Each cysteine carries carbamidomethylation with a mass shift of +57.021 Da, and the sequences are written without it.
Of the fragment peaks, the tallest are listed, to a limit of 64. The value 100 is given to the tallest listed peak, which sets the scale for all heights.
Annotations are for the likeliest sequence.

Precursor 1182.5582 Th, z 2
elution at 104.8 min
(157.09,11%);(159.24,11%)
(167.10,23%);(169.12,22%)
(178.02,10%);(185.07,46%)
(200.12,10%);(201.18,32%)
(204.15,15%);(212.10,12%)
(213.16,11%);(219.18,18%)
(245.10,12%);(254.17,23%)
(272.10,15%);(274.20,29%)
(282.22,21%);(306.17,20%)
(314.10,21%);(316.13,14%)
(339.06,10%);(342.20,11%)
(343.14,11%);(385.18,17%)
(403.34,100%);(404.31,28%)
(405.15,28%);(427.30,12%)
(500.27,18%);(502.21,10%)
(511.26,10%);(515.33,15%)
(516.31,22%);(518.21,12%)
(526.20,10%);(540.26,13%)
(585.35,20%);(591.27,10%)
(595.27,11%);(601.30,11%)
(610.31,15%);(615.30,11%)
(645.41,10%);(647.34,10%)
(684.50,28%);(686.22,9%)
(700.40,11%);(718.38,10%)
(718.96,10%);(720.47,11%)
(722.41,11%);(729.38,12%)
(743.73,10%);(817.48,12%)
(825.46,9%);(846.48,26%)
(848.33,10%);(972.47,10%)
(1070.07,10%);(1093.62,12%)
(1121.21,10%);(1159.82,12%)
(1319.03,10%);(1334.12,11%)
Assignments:
| m/z | ion |
|---|---|
| 219.18 | y2 |
| 306.17 | y3 |
| 403.34 | y4 |
| 516.31 | y5 |
| 684.50 | y7 |
| 245.10 | b2 |
| 405.15 | b3 |
| 518.21 | b4 |
| 647.34 | b5 |
| 718.38 | b6 |
| 846.48 | b8 |
| 201.18 | y2-H2O |
| 500.27 | b4-H2O |
| 700.40 | b6-H2O |
| 404.31 | y4 13C |
Likeliest peptide: DECLEAGALFQDPSFPALPSSL, 99%
Elemental formula: C105H158N24O36S
Error: +1.1 ppm
Backbone bonds with an ion: 11 of 21
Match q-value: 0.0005
Measured neutral mass: 2363.102 Da
Termini: one end was not made by the enzyme
Order not shown by the fragments: D1-E2, G7-A8, L9-F15, P16-A17, S21-L22

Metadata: Digestion protease: trypsin. Which fragmentation method? HCD. Low-resolution MS/MS; allow 0.5 m/z on fragment masses.